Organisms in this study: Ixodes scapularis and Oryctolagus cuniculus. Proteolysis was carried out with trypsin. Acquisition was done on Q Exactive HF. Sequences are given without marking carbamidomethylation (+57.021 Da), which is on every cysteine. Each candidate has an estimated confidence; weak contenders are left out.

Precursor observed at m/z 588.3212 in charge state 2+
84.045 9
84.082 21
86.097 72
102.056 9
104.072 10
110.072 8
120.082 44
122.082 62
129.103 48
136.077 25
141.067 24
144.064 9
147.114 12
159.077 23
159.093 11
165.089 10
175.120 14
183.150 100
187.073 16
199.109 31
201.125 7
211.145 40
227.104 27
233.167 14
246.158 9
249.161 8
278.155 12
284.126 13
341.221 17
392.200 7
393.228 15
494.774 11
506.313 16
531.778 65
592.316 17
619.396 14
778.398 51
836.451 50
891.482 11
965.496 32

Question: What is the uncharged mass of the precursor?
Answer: From (m/z − 1.00728) × 2 we get 1174.628 Da.

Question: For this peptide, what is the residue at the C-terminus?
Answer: Arginine, R.

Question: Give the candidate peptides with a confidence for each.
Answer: LPEGCLLFAR
Conf.: near certain, 99%
Other possibilities: n/a

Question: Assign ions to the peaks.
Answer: 84.05 = imm(E-H2O), 86.10 = imm(L/I), 102.06 = imm(E), 120.08 = imm(F), 175.12 = y1, 183.15 = a2, 199.11 = int. PE-CO, 211.15 = b2, 227.10 = int. PE, 246.16 = y2, 393.23 = y3, 506.31 = y4, 531.78 = y9^2+, 619.40 = y5, 836.45 = y7, 965.50 = y8
Further peaks fit a co-eluting peptide: GEPLWSINMK/2 at m/z 587.80, with 147.11 = y1, 187.07 = b2, 278.16 = y2, 284.13 = b3, 392.20 = y3, 592.32 = y5, 778.40 = y6, 891.48 = y7